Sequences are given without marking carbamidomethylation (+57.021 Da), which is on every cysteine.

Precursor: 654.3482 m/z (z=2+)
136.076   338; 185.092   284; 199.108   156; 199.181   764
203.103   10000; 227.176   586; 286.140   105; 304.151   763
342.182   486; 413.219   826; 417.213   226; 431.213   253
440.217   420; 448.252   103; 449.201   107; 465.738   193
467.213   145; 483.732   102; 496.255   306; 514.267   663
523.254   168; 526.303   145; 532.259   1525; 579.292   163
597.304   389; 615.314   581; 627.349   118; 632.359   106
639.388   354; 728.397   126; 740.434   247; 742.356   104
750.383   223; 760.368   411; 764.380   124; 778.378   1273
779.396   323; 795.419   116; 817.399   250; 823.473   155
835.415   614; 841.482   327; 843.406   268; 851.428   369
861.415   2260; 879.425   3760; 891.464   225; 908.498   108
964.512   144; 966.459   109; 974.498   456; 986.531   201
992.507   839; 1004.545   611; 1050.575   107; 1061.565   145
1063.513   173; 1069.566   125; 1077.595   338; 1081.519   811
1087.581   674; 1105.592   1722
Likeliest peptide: LLPPFATTYTPS
Match probability: 99%
Alternative assignments: none found
Precursor mass error: +0.7 ppm
Matched intensity: 57%
Bonds covered: 6 of 11
Termini: one end was not made by the enzyme
Assigned peaks:
* 136.076 = imm(Y)
* 185.092 = y2-H2O
* 199.108 = TP internal
* 199.181 = a2
* 203.103 = y2
* 227.176 = b2
* 286.140 = y3-H2O
* 304.151 = y3
* 342.182 = PPF internal
* 413.219 = PPFA internal
* 417.213 = PFAT internal
* 449.201 = y4-H2O
* 467.213 = y4
* 514.267 = PPFAT internal
* 615.314 = PPFATT internal
* 639.388 = b6
* 740.434 = b7
* 823.473 = b8-H2O
* 841.482 = b8
* 966.459 = y9-H2O
* 986.531 = b9-H2O
* 1004.545 = b9
* 1063.513 = y10-H2O
* 1077.595 = a10
* 1081.519 = y10
* 1087.581 = b10-H2O
* 1105.592 = b10

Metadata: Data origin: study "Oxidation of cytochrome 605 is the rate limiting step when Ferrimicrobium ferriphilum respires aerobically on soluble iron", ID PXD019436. Source organism: Ferrimicrobium acidiphilum DSM 19497. Conditions of this sample: strain: DSM 19497; material: cells. Peptides were generated by digestion with trypsin. Instrument: Orbitrap Fusion, HCD.